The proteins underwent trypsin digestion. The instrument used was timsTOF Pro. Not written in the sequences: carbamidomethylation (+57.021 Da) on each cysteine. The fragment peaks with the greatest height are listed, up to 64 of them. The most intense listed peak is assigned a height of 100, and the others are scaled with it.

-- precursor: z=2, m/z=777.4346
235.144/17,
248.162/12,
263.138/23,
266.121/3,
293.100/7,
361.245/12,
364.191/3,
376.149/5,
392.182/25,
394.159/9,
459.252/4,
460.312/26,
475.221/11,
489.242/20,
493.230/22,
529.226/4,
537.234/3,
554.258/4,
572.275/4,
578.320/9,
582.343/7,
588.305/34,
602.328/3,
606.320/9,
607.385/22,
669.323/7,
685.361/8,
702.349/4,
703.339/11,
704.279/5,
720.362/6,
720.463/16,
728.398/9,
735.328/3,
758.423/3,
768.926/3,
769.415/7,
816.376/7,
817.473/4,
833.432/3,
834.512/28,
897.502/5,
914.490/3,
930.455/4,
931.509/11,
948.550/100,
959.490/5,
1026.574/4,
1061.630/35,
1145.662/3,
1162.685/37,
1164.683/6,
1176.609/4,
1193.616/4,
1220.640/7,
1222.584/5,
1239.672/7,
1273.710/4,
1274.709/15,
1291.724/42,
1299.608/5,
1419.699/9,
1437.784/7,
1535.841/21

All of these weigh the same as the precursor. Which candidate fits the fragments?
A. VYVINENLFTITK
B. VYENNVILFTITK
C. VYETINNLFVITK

Answer: C

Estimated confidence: 99%
Labelled peaks:
* 235.144 = a2
* 248.162 = y2
* 263.138 = b2
* 361.245 = y3
* 364.191 = a3
* 376.149 = int YET-18
* 392.182 = b3
* 394.159 = int YET
* 460.312 = y4
* 475.221 = b4-18
* 493.230 = b4
* 578.320 = a5
* 588.305 = b5-18
* 606.320 = b5
* 607.385 = y5
* 702.349 = b6-18
* 703.339 = b6-17
* 720.362 = b6
* 720.463 = y6
* 768.926 = parent-17^2+
* 816.376 = b7-18
* 817.473 = y7-17
* 834.512 = y7
* 930.455 = b8-17
* 931.509 = y8-17
* 948.550 = y8
* 1061.630 = y9
* 1145.662 = y10-17
* 1162.685 = y10
* 1176.609 = b10-17
* 1193.616 = b10
* 1273.710 = y11-18
* 1274.709 = y11-17
* 1291.724 = y11
* 1437.784 = y12-17